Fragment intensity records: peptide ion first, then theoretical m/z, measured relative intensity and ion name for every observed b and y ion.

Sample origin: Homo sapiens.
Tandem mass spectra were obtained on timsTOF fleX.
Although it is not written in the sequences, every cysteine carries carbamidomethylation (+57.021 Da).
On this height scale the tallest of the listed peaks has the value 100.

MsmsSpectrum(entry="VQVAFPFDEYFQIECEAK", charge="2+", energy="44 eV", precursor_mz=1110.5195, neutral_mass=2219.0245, ions=[
    (1024.477,100,"y8"),
    (642.361,92,"b6"),
    (1196.562,89,"b10"),
    (545.308,63,"b5"),
    (877.408,35,"y7"),
    (749.350,25,"y6"),
    (1431.610,17,"y11")
])

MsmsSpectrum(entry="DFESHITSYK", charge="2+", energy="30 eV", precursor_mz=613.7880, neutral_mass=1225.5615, ions=[
    (498.256,100,"y4"),
    (392.145,89,"b3"),
    (611.340,75,"y5"),
    (729.320,72,"b6"),
    (964.473,68,"y8"),
    (397.208,65,"y3"),
    (835.431,62,"y7"),
    (917.400,57,"b8"),
    (1111.542,56,"y9"),
    (616.236,52,"b5"),
    (748.399,46,"y6"),
    (1080.463,31,"b9"),
    (830.368,13,"b7")
])

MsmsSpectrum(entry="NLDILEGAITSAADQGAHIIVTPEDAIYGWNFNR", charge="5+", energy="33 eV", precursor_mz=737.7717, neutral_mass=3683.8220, ions=[
    (956.437,100,"y7"),
    (793.374,94,"y6"),
    (456.245,72,"b4"),
    (945.981,52,"b19++"),
    (736.353,52,"y5"),
    (826.430,43,"b8"),
    (550.273,37,"y4"),
    (1052.058,37,"b21++"),
    (741.344,36,"y12++"),
    (1308.661,36,"b26++"),
    (791.868,36,"y13++"),
    (755.393,34,"b7"),
    (478.722,33,"y7++"),
    (939.515,30,"b9"),
    (569.329,28,"b5"),
    (289.162,25,"y2"),
    (1255.585,25,"y10"),
    (343.161,24,"b3"),
    (436.230,19,"y3"),
    (698.372,16,"b6"),
    (1140.558,15,"y9"),
    (1069.521,12,"y8"),
    (1023.016,12,"y17++"),
    (954.486,6,"y16++"),
    (1481.681,4,"y12")
])

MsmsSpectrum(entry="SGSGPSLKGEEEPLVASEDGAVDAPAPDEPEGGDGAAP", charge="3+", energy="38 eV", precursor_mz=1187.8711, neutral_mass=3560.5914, ions=[
    (769.888,100,"b16++"),
    (1142.035,99,"b24++"),
    (1158.527,86,"b12"),
    (999.469,79,"b21++"),
    (1111.454,64,"y12"),
    (899.374,45,"y10"),
    (770.332,29,"y9")
])

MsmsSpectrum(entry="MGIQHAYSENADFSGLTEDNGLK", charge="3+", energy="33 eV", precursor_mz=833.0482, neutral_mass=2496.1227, ions=[
    (776.330,100,"b14++"),
    (776.378,91,"y7"),
    (659.280,90,"b12++"),
    (509.227,80,"b9++"),
    (675.331,77,"y6"),
    (601.767,74,"b11++"),
    (946.484,68,"y9"),
    (517.262,59,"y10++"),
    (1033.516,58,"y10"),
    (889.463,53,"y8"),
    (317.218,49,"y3"),
    (861.383,45,"b16++"),
    (1033.942,45,"b19++"),
    (648.309,39,"y12++"),
    (590.796,38,"y11++"),
    (911.907,38,"b17++"),
    (740.849,36,"y14++"),
    (732.814,36,"b13++"),
    (1090.963,34,"b20++"),
    (976.428,32,"b18++"),
    (683.828,31,"y13++"),
    (801.371,30,"b7"),
    (888.403,30,"b8"),
    (804.841,29,"b15++"),
    (566.248,27,"b10++"),
    (1176.016,26,"b22++"),
    (1119.474,25,"b21++"),
    (930.418,24,"y17++"),
    (1202.526,23,"b11"),
    (638.308,22,"b6"),
    (1464.621,21,"b13"),
    (1017.446,20,"b9"),
    (431.261,20,"y4"),
    (1317.553,20,"b12"),
    (546.288,18,"y5"),
    (567.271,17,"b5"),
    (1180.584,14,"y11"),
    (1131.489,11,"b10"),
    (805.371,8,"y15++"),
    (848.887,4,"y16++"),
    (1034.466,4,"y19++"),
    (1295.611,4,"y12")
])

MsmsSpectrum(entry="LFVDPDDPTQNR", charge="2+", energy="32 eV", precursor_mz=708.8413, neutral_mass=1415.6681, ions=[
    (942.428,100,"y8"),
    (1057.454,81,"y9"),
    (475.255,76,"b4"),
    (360.228,60,"b3"),
    (730.348,49,"y6"),
    (261.160,45,"b2"),
    (802.362,45,"b7"),
    (845.375,41,"y7"),
    (1156.523,23,"y10"),
    (687.335,21,"b6"),
    (615.321,21,"y5")
])

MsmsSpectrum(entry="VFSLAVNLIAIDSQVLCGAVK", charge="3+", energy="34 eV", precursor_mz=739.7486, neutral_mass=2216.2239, ions=[
    (324.181,100,"y6++"),
    (481.260,84,"y9++"),
    (247.144,77,"b2"),
    (518.297,70,"b5"),
    (1076.541,54,"y10"),
    (1260.662,48,"y12"),
    (1028.614,44,"b10"),
    (986.051,42,"y19++"),
    (731.409,40,"b7"),
    (647.354,36,"y6"),
    (746.423,34,"y7"),
    (534.270,33,"y5"),
    (874.482,25,"y8"),
    (374.240,22,"y4"),
    (1189.625,21,"y11"),
    (844.493,10,"b8"),
    (961.514,10,"y9")
])

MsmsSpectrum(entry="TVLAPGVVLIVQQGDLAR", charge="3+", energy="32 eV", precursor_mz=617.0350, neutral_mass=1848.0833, ions=[
    (314.207,100,"b3"),
    (787.406,100,"y7"),
    (768.449,99,"y15++"),
    (737.456,88,"b8"),
    (659.347,82,"y6"),
    (732.930,82,"y14++"),
    (999.558,73,"y9"),
    (606.359,66,"y11++"),
    (850.540,65,"b9"),
    (1367.801,57,"y13"),
    (655.893,56,"y12++"),
    (474.267,55,"y4"),
    (886.474,53,"y8"),
    (443.741,48,"y8++"),
    (1211.711,47,"y11"),
    (963.624,44,"b10"),
    (531.289,43,"y5"),
    (638.387,43,"b7"),
    (1310.779,43,"y12"),
    (330.177,39,"y6++"),
    (482.297,38,"b5"),
    (359.240,37,"y3"),
    (1112.642,30,"y10"),
    (539.319,26,"b6"),
    (385.245,14,"b4")
])

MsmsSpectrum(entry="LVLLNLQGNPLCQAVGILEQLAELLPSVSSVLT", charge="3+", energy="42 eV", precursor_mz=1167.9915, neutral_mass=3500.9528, ions=[
    (789.435,100,"y8"),
    (1144.646,46,"y11"),
    (553.371,40,"b5"),
    (506.282,35,"y5"),
    (332.218,35,"y3"),
    (326.244,35,"b3"),
    (692.383,34,"y7"),
    (1335.745,30,"b12"),
    (666.455,27,"b6"),
    (213.160,27,"b2"),
    (439.328,26,"b4"),
    (794.513,26,"b7"),
    (1463.804,25,"b13"),
    (1215.683,24,"y12"),
    (605.350,23,"y6"),
    (965.578,22,"b9"),
    (1015.603,21,"y10"),
    (419.250,21,"y4"),
    (851.535,14,"b8"),
    (902.519,12,"y9"),
    (1633.909,12,"b15"),
    (1175.715,9,"b11"),
    (1534.841,6,"b14"),
    (1062.631,5,"b10")
])

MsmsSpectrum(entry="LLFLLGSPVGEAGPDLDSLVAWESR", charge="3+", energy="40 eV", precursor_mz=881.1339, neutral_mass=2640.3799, ions=[
    (577.273,100,"y4"),
    (747.378,63,"y6"),
    (648.310,61,"y5"),
    (1062.521,50,"y9"),
    (694.346,48,"y12++"),
    (1126.651,44,"b11"),
    (947.495,39,"y8"),
    (1197.688,38,"b12"),
    (391.194,38,"y3"),
    (722.857,35,"y13++"),
    (758.376,31,"y14++"),
    (600.412,29,"b5"),
    (1021.495,27,"y20++"),
    (487.328,27,"b4"),
    (851.408,27,"y16++"),
    (949.468,27,"y18++"),
    (1078.037,25,"y21++"),
    (1290.632,25,"y11"),
    (992.984,23,"y19++"),
    (744.465,22,"b7"),
    (374.244,18,"b3"),
    (1387.685,18,"y12"),
    (657.433,18,"b6"),
    (997.608,18,"b10"),
    (1254.709,18,"b13"),
    (1208.113,17,"y23++"),
    (940.587,16,"b9"),
    (1134.579,16,"y22++"),
    (1444.707,16,"y13"),
    (860.462,13,"y7"),
    (1466.789,10,"b15"),
    (1175.605,9,"y10"),
    (374.193,4,"y6++")
])

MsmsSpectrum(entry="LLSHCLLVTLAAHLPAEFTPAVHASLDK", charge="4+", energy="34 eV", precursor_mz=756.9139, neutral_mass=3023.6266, ions=[
    (937.510,100,"y9"),
    (469.259,78,"y9++"),
    (741.883,71,"y14++"),
    (920.511,62,"b17++"),
    (771.945,55,"b14++"),
    (670.352,48,"y6"),
    (994.045,38,"b18++"),
    (1045.057,37,"y20++"),
    (994.534,36,"y19++"),
    (715.403,35,"b13++"),
    (1044.569,31,"b19++"),
    (769.420,24,"y7"),
    (533.293,21,"y5"),
    (1038.558,21,"y10"),
    (798.425,19,"y15++"),
    (937.992,19,"y18++"),
    (840.457,19,"y8"),
    (866.954,16,"y16++"),
    (519.783,15,"y10++"),
    (593.317,15,"y11++"),
    (519.294,13,"b9++"),
    (420.732,12,"y8++"),
    (855.990,12,"b16++"),
    (837.465,11,"b7"),
    (611.297,11,"b5"),
    (902.473,10,"y17++"),
    (724.381,10,"b6"),
    (335.680,10,"y6++"),
    (693.357,10,"y13++"),
    (419.236,10,"b7++"),
    (611.355,9,"b11++"),
    (385.214,9,"y7++"),
    (936.534,9,"b8"),
    (468.770,9,"b8++"),
    (1185.626,8,"y11"),
    (1150.665,7,"b10"),
    (1128.614,7,"b21++"),
    (575.836,7,"b10++"),
    (1093.096,6,"b20++"),
    (646.873,6,"b12++"),
    (1178.148,6,"b22++"),
    (462.256,6,"y4"),
    (657.838,5,"y12++"),
    (1292.740,5,"b12"),
    (1037.581,4,"b9"),
    (1221.702,4,"b11"),
    (1542.882,4,"b14"),
    (820.471,4,"b15++"),
    (1094.592,4,"y21++"),
    (227.175,4,"b2"),
    (375.224,3,"y3"),
    (262.140,3,"y2"),
    (1482.759,3,"y14"),
    (451.266,3,"b4"),
    (1287.691,3,"y24++"),
    (1151.134,2,"y22++"),
    (1595.843,2,"y15"),
    (314.207,2,"b3"),
    (1314.669,2,"y12"),
    (1385.706,1,"y13"),
    (1429.798,1,"b13")
])

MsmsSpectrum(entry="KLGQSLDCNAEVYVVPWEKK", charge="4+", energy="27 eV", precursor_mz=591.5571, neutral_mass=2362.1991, ions=[
    (742.409,100,"b7"),
    (638.850,90,"y10++"),
    (687.382,85,"y5"),
    (868.919,63,"y14++"),
    (574.329,62,"y9++"),
    (786.451,57,"y6"),
    (514.298,51,"b5"),
    (371.708,50,"b7++"),
    (627.382,49,"b6"),
    (739.851,47,"b13++"),
    (811.406,45,"y13++"),
    (427.266,44,"b4"),
    (314.195,42,"b6++"),
    (508.745,40,"b9++"),
    (674.369,40,"y11++"),
    (731.390,33,"y12++"),
    (968.977,33,"y16++"),
    (344.195,33,"y5++"),
    (242.186,32,"b2"),
    (1147.651,31,"y9"),
    (1315.631,30,"b12"),
    (1276.694,29,"y10"),
    (451.724,28,"b8++"),
    (404.250,26,"y3"),
    (608.785,26,"b11++"),
    (902.440,24,"b8"),
    (524.795,24,"y8++"),
    (658.319,24,"b12++"),
    (1048.583,21,"y8"),
    (885.519,21,"y7"),
    (925.461,21,"y15++"),
    (1016.483,19,"b9"),
    (590.330,18,"y4"),
    (1087.520,11,"b10"),
    (544.264,5,"b10++"),
    (887.446,5,"b16++")
])

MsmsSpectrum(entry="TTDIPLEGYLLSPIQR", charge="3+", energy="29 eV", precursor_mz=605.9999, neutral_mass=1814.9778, ions=[
    (600.346,100,"y5"),
    (318.130,92,"b3"),
    (713.430,78,"y6"),
    (770.393,62,"b7"),
    (513.314,59,"y4"),
    (990.478,57,"b9"),
    (826.515,56,"y7"),
    (1046.599,54,"y9"),
    (641.350,36,"b6"),
    (827.415,33,"b8")
])

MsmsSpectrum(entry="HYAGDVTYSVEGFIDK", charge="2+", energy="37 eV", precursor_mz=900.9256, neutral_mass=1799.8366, ions=[
    (429.188,100,"b4"),
    (744.331,97,"b7"),
    (375.224,92,"y3"),
    (579.314,57,"y5"),
    (372.167,56,"b3"),
    (544.215,56,"b5"),
    (643.283,52,"b6"),
    (1500.722,50,"y14"),
    (907.394,50,"b8"),
    (1222.537,50,"b11"),
    (708.356,44,"y6")
])